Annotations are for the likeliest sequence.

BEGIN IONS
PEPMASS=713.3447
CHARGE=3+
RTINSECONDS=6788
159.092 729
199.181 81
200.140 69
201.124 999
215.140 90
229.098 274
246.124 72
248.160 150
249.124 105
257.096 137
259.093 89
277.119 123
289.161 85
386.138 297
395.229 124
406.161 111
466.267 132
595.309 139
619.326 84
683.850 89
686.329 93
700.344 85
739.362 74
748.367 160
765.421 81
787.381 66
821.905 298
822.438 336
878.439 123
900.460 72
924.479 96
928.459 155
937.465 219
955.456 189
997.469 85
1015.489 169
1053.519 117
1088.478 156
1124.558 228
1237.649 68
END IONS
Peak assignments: {"201.124": "a2+", "159.092": "immonium W", "822.438": "y8+", "937.465": "y9+", "955.456": "y16++", "1015.489": "b8+", "928.459": "b7+", "248.160": "y2+", "595.309": "y5+", "466.267": "y4+", "395.229": "y3+", "249.124": "internal-FT", "686.329": "b5+", "997.469": "b8-H2O+", "765.421": "y7+", "900.460": "a7+"}
Matches:
1. DIWDRIESWDGGLEAFTK (0.99)
Monoisotopic mass: 2137.0116 Da
Error: +0.3 ppm
Matched intensity: 55%
Bond coverage: 11 of 17
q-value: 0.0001
Order not fixed by the main ion series: D1-I2, W3-R5, I6-E7, G12-L13, T17-K18

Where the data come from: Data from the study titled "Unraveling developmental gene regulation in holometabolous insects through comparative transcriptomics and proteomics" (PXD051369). Derived from Bombyx mori. The sample: material: whole animal; time: egg, freshly laid (white); stage: egg. The protein sample was treated with trypsin for digestion. How were the spectra acquired? On Orbitrap Exploris 480, using HCD.